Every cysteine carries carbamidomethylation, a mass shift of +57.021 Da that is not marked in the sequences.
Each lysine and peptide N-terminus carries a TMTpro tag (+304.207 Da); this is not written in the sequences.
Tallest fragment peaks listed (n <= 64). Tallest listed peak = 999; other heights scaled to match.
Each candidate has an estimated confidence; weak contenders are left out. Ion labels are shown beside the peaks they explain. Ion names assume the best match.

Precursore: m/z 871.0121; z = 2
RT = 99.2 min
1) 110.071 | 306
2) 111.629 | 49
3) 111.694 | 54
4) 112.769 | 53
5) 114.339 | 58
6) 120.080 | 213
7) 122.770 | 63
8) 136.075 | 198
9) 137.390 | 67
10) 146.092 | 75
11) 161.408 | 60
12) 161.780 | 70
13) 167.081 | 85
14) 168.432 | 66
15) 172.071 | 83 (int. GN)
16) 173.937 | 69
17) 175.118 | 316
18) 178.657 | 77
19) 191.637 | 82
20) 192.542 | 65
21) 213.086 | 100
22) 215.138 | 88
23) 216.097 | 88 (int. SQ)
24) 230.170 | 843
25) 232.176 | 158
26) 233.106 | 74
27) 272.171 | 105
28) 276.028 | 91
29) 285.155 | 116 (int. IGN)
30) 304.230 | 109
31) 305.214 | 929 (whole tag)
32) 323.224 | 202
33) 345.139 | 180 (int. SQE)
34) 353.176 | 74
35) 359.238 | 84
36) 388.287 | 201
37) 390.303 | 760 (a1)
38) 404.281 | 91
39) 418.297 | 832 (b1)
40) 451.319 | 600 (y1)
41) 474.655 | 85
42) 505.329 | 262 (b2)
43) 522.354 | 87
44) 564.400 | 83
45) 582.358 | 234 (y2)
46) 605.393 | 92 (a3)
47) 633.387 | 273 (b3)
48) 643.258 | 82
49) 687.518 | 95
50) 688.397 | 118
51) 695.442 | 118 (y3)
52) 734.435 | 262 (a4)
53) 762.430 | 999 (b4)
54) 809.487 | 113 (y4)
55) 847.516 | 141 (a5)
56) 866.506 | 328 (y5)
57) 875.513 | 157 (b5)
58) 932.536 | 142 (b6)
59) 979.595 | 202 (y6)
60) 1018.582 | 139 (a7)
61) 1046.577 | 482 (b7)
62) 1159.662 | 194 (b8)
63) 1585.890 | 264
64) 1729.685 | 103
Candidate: ISQEIGNLMK
Probability correct: 0.99
PTMs: only the fixed ones | Formula: C64[13C]14H135N15[15N]4O22S | Intensity explained: 60% | Cleavages seen: 9 of 9 | Precursor neutral mass: 1740.010 Da

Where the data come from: Species sampled: Mus musculus. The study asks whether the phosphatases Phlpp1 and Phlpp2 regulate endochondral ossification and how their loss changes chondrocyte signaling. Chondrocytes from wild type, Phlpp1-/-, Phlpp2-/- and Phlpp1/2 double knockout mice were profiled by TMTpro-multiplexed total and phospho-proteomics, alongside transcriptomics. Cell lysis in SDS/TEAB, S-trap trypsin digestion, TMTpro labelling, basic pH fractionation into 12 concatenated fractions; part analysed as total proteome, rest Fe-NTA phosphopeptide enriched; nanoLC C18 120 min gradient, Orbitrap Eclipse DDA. Recorded for this sample: material: chondrocytes; extract: total protein (unenriched); fraction: 12. The proteins had been digested by trypsin.